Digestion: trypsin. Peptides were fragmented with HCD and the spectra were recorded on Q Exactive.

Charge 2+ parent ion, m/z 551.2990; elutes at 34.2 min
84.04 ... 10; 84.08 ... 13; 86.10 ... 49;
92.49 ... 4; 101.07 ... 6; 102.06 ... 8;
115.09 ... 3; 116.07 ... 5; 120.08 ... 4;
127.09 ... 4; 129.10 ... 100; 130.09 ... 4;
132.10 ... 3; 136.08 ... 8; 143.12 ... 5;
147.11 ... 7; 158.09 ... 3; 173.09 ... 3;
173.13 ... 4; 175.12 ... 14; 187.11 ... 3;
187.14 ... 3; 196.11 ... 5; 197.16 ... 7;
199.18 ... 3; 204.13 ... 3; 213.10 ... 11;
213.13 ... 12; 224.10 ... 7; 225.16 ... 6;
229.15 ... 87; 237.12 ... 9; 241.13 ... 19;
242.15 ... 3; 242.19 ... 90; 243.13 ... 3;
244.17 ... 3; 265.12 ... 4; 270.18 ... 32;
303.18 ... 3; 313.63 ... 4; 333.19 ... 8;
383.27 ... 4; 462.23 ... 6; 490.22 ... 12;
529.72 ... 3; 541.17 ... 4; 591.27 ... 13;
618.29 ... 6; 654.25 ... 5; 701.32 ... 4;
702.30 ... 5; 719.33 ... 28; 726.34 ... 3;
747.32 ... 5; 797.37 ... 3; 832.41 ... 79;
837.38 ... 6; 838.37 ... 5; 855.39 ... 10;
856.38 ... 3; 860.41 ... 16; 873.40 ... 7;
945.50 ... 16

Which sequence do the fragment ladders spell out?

The 2+ precursor ion, m/z 551.2990, has neutral mass 1100.583 Da.

y ions read from the C-terminal end; the starting point is water plus a proton (19.018):
y1 175.12: +156.10 = R
y3 333.19: +158.07 = tentatively A + S, or G + T, order unknown
y4 462.23: +129.04 = E
y5 591.27: +129.04 = E
y6 719.33: +128.06 = Q
y7 832.41: +113.08 = L/I
y8 945.50: +113.09 = L/I
MH+ - last y ion: 156.09 = V with the terminal +57.02

b series, N-terminal residue first, counted from a proton (1.007):
b2 270.18: +269.17 = tentatively L/I + R, order unknown
b3 383.27: +113.09 = L/I

Partial sequence: [Carbamidomethyl]-VLLQEE(158.07 Da)R. Read L as L or I.

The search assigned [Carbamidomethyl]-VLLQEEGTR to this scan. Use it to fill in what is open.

158.07 Da is GT, whose residues add up to 158.069.
The peptide's calculated mass is 1100.583 Da.

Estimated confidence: very likely, 85%
Ions assigned:
a1: 129.10
a2: 242.19
y7: 832.41
imm L/I: 86.10
b2: 270.18
y6: 719.33
y8: 945.50
y1: 175.12
y5: 591.27
imm E-H2O: 84.04
imm E: 102.06
y3: 333.19
imm Q: 101.07
y4: 462.23
y6-NH3: 702.30
b3: 383.27
y6-H2O: 701.32
internal LQ: 242.15
y1-NH3: 158.09